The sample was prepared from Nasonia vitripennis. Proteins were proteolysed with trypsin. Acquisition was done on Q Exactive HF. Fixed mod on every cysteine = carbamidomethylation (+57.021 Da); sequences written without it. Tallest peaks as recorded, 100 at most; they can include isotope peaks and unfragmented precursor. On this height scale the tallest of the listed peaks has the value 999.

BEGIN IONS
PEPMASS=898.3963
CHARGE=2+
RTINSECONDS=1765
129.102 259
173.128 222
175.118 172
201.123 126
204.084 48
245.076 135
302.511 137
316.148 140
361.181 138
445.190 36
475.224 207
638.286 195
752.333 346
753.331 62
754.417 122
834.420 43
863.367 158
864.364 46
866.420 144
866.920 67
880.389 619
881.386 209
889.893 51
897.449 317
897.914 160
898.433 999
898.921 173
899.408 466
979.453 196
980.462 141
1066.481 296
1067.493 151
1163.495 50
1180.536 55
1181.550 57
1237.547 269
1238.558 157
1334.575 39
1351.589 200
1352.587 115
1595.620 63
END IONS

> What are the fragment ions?
y(1) +R 175.118
y(3) +GE 361.181
y(4) +N 475.224
y(5) +Y 638.286
y(6) +N 752.333
y(7) +Q 880.389
y(8) +V 979.453
y(9) +S 1066.481
y(10) +N 1180.536
y(11) +G 1237.547
y(12) +N 1351.589
b(2) +SL 201.123
b(3) +D 316.148
b(4) +E 445.190
y(7)-NH3 863.367
y(10)-NH3 1163.495
y(12)-NH3 1334.575
a(2) 173.128
int(DE) 245.076
y(6) isotope 753.331
y(7)-NH3 isotope 864.364
y(7) isotope 881.386
y(8) isotope 980.462
y(9) isotope 1067.493
y(11) isotope 1238.558
y(12) isotope 1352.587

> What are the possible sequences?
SLDENGNSVQNYNGER 0.99

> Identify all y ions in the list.
y1, y3, y4, y5, y6, y7, y8, y9, y10, y11 and y12.